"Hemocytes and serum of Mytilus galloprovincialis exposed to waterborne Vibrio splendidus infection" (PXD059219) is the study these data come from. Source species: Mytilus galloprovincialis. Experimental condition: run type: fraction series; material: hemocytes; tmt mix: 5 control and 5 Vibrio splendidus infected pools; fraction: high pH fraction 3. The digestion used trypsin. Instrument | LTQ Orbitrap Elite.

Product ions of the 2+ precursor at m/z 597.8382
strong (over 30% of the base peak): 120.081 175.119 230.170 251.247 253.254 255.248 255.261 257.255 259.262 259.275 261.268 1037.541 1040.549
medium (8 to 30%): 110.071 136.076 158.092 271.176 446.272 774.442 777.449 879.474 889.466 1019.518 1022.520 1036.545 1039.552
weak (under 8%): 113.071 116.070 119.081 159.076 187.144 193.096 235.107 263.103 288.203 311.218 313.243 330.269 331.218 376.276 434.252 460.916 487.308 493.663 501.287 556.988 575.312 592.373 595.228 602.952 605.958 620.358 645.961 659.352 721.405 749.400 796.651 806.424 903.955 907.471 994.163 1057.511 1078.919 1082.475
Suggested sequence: FDK[TMT6plex]EGTLR, 98%
Mods: a TMT 6/10/11-plex tag on K3
Precursor error: +0.9 ppm
Explained intensity: 22%
Bond coverage: 6 of 7
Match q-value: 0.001
Order not shown by the fragments: F1-D2
Annotated peaks: 120.081 Imm-F; 158.092 y1-NH3; 175.119 y1; 230.170 whole tag; 235.107 a2; 263.103 b2; 271.176 y2-NH3; 288.203 y2; 446.272 y4; 575.312 y5; 620.358 b3; 721.405 a4; 749.400 b4; 806.424 b5; 879.474 a6; 889.466 b6-H2O; 907.471 b6